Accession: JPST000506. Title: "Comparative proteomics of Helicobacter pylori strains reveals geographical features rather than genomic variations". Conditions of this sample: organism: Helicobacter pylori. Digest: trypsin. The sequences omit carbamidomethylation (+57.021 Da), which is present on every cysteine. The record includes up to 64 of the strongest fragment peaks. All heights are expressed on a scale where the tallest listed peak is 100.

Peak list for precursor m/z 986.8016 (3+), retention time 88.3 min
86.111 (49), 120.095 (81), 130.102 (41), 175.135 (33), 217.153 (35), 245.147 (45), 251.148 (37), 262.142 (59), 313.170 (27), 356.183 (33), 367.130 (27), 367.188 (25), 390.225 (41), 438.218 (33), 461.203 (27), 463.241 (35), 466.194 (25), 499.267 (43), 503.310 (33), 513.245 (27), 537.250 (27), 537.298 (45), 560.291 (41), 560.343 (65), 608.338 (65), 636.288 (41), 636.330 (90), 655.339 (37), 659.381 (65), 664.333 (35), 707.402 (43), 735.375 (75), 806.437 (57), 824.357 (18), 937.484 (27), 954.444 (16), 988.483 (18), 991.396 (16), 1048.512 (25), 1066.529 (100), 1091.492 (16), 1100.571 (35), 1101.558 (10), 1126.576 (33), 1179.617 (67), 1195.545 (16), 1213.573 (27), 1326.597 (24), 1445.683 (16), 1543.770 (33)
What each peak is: y10 (1066.529), b7 (636.330), b8 (735.375), y11 (1179.617), y7 (659.381), y2 (262.142), y8 (806.437), b6 (499.267), y12-NH3^2 (655.339), b11 (1126.576), y5 (503.310), y9 (937.484), b12 (1213.573), y10-H2O (1048.512), b13-H2O (1326.597), b12-H2O (1195.545)
Peptide matches:
- AVAGEAHVPFFSMGGSSFIEMFVGLGASR - 90%
Mods: none
Calculated monoisotopic mass: 2957.4204 Da
Protein: ATP-dependent zinc metalloprotease FtsH (ftsH, P71408)
Precursor neutral mass: 2957.383 Da
Residues the ladder does not order: A1-A6, P9-F11, M13-F18, V23-G24, L25-A27, S28-R29